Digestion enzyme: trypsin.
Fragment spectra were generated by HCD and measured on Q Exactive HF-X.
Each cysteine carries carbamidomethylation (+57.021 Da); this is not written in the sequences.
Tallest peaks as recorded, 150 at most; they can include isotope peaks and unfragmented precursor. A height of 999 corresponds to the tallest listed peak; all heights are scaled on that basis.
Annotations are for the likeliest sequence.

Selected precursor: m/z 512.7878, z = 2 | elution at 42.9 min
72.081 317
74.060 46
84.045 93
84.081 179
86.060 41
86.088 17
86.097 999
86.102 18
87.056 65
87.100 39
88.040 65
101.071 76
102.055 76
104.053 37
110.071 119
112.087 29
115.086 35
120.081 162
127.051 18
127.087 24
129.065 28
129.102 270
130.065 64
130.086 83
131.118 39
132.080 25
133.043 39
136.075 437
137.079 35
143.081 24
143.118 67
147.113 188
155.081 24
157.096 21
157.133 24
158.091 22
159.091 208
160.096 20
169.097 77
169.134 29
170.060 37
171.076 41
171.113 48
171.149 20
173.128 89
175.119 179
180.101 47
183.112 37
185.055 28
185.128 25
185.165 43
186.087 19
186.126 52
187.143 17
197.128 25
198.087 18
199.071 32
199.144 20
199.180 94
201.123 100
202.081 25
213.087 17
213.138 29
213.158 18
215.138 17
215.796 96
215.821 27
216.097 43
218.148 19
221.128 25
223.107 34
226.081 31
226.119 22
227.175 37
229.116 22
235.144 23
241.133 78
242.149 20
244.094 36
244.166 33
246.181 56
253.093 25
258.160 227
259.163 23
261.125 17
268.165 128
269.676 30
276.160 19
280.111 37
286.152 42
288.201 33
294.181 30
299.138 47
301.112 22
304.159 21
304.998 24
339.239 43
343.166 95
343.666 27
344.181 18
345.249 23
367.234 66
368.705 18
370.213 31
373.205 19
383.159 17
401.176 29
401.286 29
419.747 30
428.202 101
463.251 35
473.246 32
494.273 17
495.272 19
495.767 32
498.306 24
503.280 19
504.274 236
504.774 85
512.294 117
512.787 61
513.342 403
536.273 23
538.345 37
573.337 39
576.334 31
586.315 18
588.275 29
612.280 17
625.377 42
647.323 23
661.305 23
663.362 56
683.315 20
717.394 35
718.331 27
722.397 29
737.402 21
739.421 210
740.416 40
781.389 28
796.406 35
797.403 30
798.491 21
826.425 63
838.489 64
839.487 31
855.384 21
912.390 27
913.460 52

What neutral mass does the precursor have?
1023.561 Da, calculated as (m/z − 1.00728) × 2.

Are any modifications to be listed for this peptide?
No modifications to list.

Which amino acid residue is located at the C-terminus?
R = arginine.

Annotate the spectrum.
imm. V	72.081
imm. L/I	86.097
imm. N	87.056
imm. L/I isotope	87.100
imm. H	110.071
imm. R-NH3	112.087
y1-NH3	158.091
imm. W	159.091
imm. W isotope	160.096
y1	175.119
a2	258.160
a2 isotope	259.163
y4++	269.676
b2	286.152
y2	288.201
y6++	370.213
y3	401.286
y7++	419.747
precursor-NH3++	504.274
precursor-NH3++ isotope	504.774
precursor++	512.787
y4	538.345
y5	625.377
y6-NH3	722.397
y6	739.421
y7	838.489
y7 isotope	839.487

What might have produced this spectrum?
WVNSHLIR
How sure: 0.99
Other contenders: none in contention